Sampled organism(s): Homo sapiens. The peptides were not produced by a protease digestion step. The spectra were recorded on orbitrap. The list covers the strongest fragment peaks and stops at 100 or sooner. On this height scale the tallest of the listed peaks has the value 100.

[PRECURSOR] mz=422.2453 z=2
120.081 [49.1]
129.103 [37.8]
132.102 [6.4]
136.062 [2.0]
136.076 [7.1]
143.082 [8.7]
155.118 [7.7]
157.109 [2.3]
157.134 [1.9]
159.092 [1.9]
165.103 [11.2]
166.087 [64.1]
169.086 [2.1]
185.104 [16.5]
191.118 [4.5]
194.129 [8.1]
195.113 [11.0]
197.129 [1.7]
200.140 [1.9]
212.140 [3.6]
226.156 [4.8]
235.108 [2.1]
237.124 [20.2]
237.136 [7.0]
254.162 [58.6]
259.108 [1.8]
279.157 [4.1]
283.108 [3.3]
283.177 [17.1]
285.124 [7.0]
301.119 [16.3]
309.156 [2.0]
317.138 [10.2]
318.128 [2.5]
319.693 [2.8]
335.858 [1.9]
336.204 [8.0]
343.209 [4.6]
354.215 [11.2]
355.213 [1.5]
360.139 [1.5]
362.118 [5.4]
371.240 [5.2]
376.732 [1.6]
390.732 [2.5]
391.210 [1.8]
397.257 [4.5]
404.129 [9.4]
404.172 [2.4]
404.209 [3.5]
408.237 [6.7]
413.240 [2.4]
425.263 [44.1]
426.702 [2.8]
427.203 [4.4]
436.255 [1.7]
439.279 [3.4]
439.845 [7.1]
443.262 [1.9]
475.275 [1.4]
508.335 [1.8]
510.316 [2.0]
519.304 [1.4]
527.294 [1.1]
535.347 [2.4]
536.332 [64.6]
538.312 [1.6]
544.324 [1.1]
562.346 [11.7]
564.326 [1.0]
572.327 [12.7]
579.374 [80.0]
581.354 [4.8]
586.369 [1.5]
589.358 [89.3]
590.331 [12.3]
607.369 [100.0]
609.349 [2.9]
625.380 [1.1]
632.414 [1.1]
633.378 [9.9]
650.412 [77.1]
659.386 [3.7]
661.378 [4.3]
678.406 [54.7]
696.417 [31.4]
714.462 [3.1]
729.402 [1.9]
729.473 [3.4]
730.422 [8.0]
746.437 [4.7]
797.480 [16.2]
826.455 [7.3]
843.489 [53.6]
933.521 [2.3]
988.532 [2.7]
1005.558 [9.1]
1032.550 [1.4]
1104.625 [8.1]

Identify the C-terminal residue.
That is phenylalanine (F).

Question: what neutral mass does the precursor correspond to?
842.476 Da, which is the difference m/z − 1.00728 multiplied by 2.

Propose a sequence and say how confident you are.
PRPGKAAF
ID confidence: secure, 99%

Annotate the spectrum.
166.087 is y1; 237.124 is y2; 436.255 is y4; 590.331 is y6; 746.437 is y7; 254.162 is b2; 408.237 is b4; 536.332 is b5; 607.369 is b6; 678.406 is b7; 729.402 is y7-NH3; 237.136 is b2-NH3; 391.210 is b4-NH3; 519.304 is b5-NH3; 589.358 is b6-H2O; 661.378 is b7-NH3; 508.335 is a5; 579.374 is a6; 650.412 is a7; 413.240 is p-H2O++; 843.489 is p; 143.082 is AA internal; 200.140 is KA internal; 283.177 is PGK internal; 354.215 is PGKA internal; 439.279 is RPGK internal; 120.081 is F immonium